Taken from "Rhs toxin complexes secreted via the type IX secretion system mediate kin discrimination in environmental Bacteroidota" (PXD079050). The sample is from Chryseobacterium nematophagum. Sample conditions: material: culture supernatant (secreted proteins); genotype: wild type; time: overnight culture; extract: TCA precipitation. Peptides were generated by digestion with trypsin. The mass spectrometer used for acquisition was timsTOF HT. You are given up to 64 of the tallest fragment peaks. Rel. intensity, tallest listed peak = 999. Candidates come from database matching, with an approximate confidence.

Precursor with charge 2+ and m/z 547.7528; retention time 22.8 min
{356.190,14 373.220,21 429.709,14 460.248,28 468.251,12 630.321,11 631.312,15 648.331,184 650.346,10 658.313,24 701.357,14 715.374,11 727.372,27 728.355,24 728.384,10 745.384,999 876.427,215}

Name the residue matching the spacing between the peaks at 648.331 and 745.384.
The step is 97.053; proline (P) has residue mass 97.053 and matches it.

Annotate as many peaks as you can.
m/z 373.220: y3
m/z 460.248: y4
m/z 648.331: y6
m/z 745.384: y7
m/z 876.427: y8
m/z 356.190: y3-NH3
m/z 630.321: y6-H2O
m/z 727.372: y7-H2O
m/z 728.355: y7-NH3
m/z 429.709: y8-H2O++

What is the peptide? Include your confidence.
  SMMPTSSPTR	0.99